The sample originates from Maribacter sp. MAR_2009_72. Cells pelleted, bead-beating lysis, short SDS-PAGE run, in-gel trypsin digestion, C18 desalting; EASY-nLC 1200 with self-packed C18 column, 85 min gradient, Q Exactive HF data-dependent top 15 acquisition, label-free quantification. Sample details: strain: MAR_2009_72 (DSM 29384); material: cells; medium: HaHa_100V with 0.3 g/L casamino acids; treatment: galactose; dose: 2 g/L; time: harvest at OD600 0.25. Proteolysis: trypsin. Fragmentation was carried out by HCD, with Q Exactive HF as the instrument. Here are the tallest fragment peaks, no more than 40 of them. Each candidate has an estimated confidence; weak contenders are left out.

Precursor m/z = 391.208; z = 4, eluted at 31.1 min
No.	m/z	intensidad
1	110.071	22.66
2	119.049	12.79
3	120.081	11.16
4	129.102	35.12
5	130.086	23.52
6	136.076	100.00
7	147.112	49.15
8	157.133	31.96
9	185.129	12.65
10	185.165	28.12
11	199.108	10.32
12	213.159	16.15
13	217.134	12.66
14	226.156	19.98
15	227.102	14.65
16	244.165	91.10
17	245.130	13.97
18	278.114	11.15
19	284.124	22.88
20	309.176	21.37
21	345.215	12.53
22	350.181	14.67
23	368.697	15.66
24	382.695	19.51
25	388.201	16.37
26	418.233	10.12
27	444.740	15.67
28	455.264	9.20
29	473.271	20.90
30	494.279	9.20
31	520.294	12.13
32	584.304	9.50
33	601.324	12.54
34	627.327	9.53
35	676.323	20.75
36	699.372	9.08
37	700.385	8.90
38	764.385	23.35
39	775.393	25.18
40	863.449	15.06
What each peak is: {"imm(Y)": 136.076, "y2": 244.165, "y1": 147.112, "y1-H2O": 129.102, "y1-NH3": 130.086, "b6": 764.385, "internal-PEG": 284.124, "imm(H)": 110.071, "y5": 473.271, "y2-H2O": 226.156, "b6^2": 382.695, "b7": 863.449, "y7^2": 350.181, "internal-PE": 227.102, "y3": 345.215, "b2": 278.114, "internal-TP": 199.108, "b5": 627.327, "y6-H2O": 584.304, "y5-H2O": 455.264, "y7": 699.372}
Suggested sequence: YNVHIHVPEGATPK [confident, 99%]
Modified residues: none; Formula: C71H108N20O20; Calculated mass: 1560.8049 Da; Share of listed intensity explained: 64%; Precursor neutral mass: 1560.803 Da; Order not fixed by the main ion series: Y1-N2, V3-I5, P8-E9, G10-A11